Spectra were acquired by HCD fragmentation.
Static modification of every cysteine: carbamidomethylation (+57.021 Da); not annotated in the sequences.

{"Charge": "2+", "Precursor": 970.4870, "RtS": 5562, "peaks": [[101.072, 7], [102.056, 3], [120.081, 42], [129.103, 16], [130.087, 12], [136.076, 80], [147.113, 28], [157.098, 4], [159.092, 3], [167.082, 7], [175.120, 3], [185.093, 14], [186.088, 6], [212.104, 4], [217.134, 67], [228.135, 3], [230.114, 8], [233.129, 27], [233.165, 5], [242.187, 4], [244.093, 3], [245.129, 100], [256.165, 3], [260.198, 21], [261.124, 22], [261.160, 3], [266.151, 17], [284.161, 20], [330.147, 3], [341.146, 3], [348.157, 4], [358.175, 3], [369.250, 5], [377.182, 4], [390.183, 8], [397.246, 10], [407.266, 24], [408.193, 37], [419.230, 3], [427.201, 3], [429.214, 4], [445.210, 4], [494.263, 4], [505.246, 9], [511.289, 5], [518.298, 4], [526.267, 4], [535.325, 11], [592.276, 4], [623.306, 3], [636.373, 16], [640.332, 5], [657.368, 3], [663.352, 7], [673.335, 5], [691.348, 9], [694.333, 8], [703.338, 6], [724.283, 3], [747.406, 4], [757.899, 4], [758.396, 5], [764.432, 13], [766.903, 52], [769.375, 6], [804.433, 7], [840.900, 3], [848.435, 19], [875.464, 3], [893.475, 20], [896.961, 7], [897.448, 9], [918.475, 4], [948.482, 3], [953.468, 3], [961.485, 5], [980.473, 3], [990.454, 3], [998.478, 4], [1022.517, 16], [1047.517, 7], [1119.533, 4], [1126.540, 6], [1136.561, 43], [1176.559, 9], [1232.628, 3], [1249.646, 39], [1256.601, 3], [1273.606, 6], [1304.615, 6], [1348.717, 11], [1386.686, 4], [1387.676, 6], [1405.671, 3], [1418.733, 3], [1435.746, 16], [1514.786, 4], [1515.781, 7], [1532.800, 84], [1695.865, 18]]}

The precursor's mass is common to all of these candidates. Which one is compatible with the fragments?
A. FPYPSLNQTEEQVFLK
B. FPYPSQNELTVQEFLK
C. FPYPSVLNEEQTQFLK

Candidate C. b and y ions with a match: 14 for A, 14 for B and 28 for C.

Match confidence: high
Marked peaks: 101.072 = imm(Q), 102.056 = imm(E), 120.081 = imm(F), 129.103 = y1-18, 130.087 = y1-17, 136.076 = imm(Y), 147.113 = y1, 157.098 = int. PS-28, 167.082 = int. PS-18, 185.093 = int. PS, 212.104 = int. QT-18, 217.134 = a2, 228.135 = int. LN, 230.114 = int. QT, 233.129 = int. PY-28, 233.165 = int. FL-28, 242.187 = y2-18, 244.093 = int. NE, 245.129 = b2, 260.198 = y2, 261.124 = int. PY, 261.160 = int. FL, 266.151 = int. PSV-18, 284.161 = int. PSV, 330.147 = int. YPS-18, 348.157 = int. YPS, 358.175 = int. PYP, 377.182 = int. TQF, 390.183 = b3-18, 397.246 = int. PSVL, 407.266 = y3, 408.193 = b3, 445.210 = int. PYPS, 505.246 = b4, 511.289 = int. PSVLN, 518.298 = y4-17, 535.325 = y4, 592.276 = b5, 636.373 = y5, 640.332 = int. PSVLNE, 663.352 = a6, 673.335 = b6-18, 691.348 = b6, 747.406 = y6-17, 757.899 = y13-18^2, 758.396 = y13-17^2, 764.432 = y6, 766.903 = y13^2, 804.433 = b7, 848.435 = y14^2, 875.464 = y7-18, 893.475 = y7, 896.961 = y15^2, 918.475 = b8, 961.485 = parent-18^2, 1022.517 = y8, 1047.517 = b9, 1119.533 = y9-17, 1136.561 = y9, 1176.559 = b10, 1232.628 = y10-17, 1249.646 = y10, 1304.615 = b11, 1348.717 = y11, 1405.671 = b12, 1435.746 = y12, 1514.786 = y13-18, 1515.781 = y13-17, 1532.800 = y13, 1695.865 = y14